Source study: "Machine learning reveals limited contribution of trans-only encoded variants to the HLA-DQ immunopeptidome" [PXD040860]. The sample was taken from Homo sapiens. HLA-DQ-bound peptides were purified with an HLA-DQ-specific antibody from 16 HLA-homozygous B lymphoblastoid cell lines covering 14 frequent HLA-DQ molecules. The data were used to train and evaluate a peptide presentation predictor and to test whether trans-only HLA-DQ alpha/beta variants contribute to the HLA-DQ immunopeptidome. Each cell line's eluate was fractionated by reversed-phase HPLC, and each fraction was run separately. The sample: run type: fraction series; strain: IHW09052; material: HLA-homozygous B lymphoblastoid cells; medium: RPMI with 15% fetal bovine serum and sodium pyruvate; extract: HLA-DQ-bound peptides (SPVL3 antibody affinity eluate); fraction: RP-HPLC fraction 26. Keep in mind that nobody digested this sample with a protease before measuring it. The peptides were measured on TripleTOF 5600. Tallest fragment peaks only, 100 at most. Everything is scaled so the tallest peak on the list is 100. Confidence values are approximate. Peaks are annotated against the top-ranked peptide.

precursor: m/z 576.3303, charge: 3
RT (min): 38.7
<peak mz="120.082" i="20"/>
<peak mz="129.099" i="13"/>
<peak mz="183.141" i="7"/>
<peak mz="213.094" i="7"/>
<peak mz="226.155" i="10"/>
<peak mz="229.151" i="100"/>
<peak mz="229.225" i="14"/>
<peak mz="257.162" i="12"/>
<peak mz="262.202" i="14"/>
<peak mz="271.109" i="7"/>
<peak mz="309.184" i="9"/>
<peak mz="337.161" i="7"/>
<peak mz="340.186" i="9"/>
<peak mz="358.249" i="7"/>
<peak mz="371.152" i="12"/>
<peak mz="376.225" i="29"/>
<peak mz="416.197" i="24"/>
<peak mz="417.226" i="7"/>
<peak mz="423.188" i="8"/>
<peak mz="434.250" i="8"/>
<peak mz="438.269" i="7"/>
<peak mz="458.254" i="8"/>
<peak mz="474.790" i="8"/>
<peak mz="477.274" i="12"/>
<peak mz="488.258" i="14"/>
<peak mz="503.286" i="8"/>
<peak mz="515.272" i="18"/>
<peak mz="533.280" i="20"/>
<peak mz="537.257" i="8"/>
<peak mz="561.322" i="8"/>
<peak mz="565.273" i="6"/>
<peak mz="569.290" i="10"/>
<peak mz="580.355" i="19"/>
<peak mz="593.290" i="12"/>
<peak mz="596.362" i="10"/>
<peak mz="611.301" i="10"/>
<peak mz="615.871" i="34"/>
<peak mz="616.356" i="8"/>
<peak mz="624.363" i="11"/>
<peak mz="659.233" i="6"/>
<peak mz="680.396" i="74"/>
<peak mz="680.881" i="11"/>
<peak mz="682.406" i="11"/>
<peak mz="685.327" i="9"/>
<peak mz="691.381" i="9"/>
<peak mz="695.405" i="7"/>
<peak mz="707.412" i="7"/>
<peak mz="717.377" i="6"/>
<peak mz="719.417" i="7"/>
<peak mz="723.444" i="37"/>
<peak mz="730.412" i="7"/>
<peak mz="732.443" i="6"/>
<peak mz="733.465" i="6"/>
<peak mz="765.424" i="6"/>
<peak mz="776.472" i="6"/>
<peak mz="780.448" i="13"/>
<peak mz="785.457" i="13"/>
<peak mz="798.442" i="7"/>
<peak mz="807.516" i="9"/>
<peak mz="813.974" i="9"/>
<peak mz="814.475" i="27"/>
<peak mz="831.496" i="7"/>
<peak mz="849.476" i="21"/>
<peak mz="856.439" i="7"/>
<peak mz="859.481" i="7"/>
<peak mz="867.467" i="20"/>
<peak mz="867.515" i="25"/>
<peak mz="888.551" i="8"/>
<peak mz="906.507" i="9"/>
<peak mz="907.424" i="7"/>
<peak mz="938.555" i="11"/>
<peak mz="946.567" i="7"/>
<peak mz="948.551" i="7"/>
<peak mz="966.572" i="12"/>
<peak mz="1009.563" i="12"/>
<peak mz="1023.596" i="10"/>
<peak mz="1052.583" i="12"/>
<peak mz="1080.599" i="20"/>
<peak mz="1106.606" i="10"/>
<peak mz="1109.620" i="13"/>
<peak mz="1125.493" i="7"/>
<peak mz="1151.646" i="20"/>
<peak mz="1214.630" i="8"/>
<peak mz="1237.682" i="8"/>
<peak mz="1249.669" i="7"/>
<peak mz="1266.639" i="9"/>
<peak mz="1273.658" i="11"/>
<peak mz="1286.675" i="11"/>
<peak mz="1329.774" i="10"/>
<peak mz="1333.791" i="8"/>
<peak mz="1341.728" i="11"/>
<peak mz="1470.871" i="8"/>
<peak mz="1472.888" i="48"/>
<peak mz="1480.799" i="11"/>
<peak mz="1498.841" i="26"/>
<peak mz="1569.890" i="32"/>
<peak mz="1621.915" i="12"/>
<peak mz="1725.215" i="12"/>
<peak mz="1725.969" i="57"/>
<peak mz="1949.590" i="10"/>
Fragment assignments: 229.151 y_2 | 723.444 b_7 | 376.225 y_3 | 1498.841 b_16 | 867.515 b_9 | 849.476 b_9-H2O | 1151.646 b_13 | 120.082 imm. F | 1080.599 b_12 | 780.448 b_8 | 966.572 b_10 | 477.274 y_4 | 624.363 b_6 | 1480.799 b_16-H2O | 226.155 a_3 | 1023.596 b_11 | 474.790 b_10-H2O++ | 1333.791 b_15-H2O | 503.286 b_11-H2O++ | 434.250 b_9++ | 948.551 b_10-H2O | 798.442 b_17++
Proposed sequence: GPVKELVGSVGGAVTFPL
Confidence: 99%
Elemental formula: C80H131N19O23
Calculated mass: 1725.9665 Da
Precursor mass error: +1.5 ppm
Bonds covered: 12 of 17
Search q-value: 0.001
Protein match: SLAM family member 7 (SLAMF7, Q9NQ25)
Residues: 24-41
Organism: Homo sapiens
Order not shown by the fragments: G1-L6